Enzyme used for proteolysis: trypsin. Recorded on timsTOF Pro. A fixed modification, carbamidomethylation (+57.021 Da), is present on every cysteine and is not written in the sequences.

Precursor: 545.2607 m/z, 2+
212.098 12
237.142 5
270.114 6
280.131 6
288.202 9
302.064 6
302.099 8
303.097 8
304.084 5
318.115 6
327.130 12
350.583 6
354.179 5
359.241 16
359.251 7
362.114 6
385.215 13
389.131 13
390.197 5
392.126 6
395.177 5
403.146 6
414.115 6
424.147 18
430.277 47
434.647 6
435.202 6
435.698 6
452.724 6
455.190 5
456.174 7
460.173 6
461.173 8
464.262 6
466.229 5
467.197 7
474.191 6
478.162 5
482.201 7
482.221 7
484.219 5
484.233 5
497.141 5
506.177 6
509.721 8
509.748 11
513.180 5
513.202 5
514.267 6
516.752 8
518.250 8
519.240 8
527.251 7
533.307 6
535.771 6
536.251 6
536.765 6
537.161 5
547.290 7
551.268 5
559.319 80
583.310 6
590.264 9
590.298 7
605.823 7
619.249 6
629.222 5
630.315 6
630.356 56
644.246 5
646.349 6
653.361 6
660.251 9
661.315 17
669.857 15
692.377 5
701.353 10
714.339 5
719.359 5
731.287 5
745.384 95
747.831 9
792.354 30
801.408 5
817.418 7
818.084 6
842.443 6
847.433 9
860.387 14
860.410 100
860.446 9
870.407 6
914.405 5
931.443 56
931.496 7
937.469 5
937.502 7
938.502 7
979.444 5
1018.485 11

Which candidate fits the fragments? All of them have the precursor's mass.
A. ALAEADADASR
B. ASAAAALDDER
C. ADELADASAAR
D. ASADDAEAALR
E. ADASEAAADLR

D: ASADDAEAALR. Tally of matched b and y ions: 3 for A, 5 for B, 4 for C, 14 for D and 5 for E.

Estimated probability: 0.99
Annotated peaks: 288.20 is y2, 359.24 is y3, 430.28 is y4, 559.32 is y5, 630.36 is y6, 745.38 is y7, 860.41 is y8, 931.44 is y9, 466.23 is y9(2+), 1018.49 is y10, 509.75 is y10(2+), 460.17 is b5, 660.25 is b7, 731.29 is b8, 327.13 is b4-H2O, 513.20 is b6-H2O, 536.25 is prec-H2O(2+), 302.10 is int(ADD), 389.13 is int(SADD)